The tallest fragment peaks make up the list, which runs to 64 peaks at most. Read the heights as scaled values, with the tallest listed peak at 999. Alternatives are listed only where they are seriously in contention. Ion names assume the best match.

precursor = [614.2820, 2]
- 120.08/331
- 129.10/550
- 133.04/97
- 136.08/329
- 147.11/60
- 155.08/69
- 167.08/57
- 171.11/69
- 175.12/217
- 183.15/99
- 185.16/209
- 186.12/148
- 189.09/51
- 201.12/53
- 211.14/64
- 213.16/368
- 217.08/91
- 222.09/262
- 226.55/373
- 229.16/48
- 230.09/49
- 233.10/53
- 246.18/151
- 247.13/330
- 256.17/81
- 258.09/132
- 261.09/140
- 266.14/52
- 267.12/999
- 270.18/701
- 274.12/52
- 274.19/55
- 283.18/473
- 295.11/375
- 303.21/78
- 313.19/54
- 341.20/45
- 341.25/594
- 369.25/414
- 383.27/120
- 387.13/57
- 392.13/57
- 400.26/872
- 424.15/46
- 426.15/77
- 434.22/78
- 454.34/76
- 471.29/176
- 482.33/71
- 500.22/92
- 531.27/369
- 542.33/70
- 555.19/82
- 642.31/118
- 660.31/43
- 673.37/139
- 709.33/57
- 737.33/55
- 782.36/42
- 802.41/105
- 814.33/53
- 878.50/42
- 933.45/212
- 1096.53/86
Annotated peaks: 246.18 (y_2+ +KV), 303.21 (y_3+ +G), 400.26 (y_4+ +P), 471.29 (y_5+ +A), 542.33 (y_6+ +A), 673.37 (y_7+ +M), 802.41 (y_8+ +E), 933.45 (y_9+ +M), 1096.53 (y_10+ +Y), 295.11 (b_2+ +MY), 426.15 (b_3+ +M), 555.19 (b_4+ +E), 229.16 (y_2-NH3+), 267.12 (a_2+), 274.12 (int(MAA)), 283.18 (int(PGK)), 392.13 (int(MEM)), 136.08 (Imm-Y)
Candidate sequences: {"MYMEMAAPGKV": "99%"}
Theoretical neutral mass: 1226.5498 Da | Error: -0.3 ppm | Share of listed intensity explained: 38% | Cleavages seen: 9 of 10 | Observed mass: 1226.549 Da | Residues the ladder does not order: K10-V11

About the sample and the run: The sample was obtained from Fervidobacterium changbaicum. Bead-beating protein extraction, short SDS-PAGE migration, single band excision, cysteine alkylation, trypsin digestion; Exploris 480 data-dependent acquisition, label-free spectral counting. Sample details: strain: CBS-1; genome: CP026721. Peptides were produced with trypsin as the protease. MS/MS acquired on Orbitrap Exploris 480.